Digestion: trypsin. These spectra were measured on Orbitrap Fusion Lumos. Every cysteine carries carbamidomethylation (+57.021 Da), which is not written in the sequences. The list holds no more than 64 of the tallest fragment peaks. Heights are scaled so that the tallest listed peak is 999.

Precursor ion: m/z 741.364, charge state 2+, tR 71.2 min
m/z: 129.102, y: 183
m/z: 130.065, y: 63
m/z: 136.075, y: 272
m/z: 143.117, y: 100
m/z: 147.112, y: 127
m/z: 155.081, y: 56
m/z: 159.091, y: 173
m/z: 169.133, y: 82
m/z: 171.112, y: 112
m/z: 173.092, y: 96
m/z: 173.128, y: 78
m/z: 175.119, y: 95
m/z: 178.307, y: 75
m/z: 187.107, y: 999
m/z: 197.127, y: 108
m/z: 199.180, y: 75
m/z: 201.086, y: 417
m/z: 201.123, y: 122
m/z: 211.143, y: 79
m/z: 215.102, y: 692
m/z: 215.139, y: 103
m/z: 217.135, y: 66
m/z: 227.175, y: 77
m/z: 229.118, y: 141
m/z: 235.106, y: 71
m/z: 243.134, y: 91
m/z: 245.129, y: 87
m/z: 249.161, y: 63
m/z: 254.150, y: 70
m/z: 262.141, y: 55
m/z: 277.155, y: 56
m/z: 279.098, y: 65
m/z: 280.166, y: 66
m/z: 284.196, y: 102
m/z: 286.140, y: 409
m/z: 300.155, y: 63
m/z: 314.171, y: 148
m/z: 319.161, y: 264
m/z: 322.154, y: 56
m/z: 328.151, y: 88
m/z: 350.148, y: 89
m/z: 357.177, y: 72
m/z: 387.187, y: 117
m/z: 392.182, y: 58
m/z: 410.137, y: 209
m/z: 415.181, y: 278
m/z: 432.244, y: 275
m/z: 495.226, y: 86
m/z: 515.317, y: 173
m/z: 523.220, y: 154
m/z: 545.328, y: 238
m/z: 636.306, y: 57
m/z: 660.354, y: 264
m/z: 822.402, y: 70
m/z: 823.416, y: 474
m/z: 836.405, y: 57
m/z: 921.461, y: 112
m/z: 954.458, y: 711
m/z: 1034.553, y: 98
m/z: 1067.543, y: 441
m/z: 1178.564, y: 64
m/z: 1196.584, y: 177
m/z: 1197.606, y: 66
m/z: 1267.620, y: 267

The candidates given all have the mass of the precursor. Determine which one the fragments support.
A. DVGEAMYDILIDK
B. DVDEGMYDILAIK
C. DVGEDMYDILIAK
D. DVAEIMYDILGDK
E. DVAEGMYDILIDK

Select D (DVAEIMYDILGDK). Matched b and y fragment ions: 4 for A, 3 for B, 3 for C, 14 for D and 8 for E.

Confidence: very high, 99%
Fragment ions:
* 129.102 = y1-H2O+
* 136.075 = Imm-Y
* 143.117 = int VA-CO
* 147.112 = y1+
* 171.112 = int VA
* 173.092 = int AE-CO
* 187.107 = a2+
* 199.180 = int IL-CO
* 201.086 = int AE
* 201.123 = int DI-CO
* 215.102 = b2+
* 215.139 = int EI-CO
* 217.135 = int IM-CO
* 227.175 = int IL
* 229.118 = int DI
* 243.134 = int EI
* 245.129 = int IM
* 262.141 = y2+
* 279.098 = int YD
* 284.196 = int ILG
* 286.140 = b3+
* 300.155 = int VAE
* 314.171 = int AEI
* 319.161 = y3+
* 387.187 = a4+
* 392.182 = int YDI
* 410.137 = int MYD
* 415.181 = b4+
* 432.244 = y4+
* 523.220 = int IMYD
* 545.328 = y5+
* 660.354 = y6+
* 823.416 = y7+
* 954.458 = y8+
* 1067.543 = y9+
* 1178.564 = y10-H2O+
* 1196.584 = y10+
* 1267.620 = y11+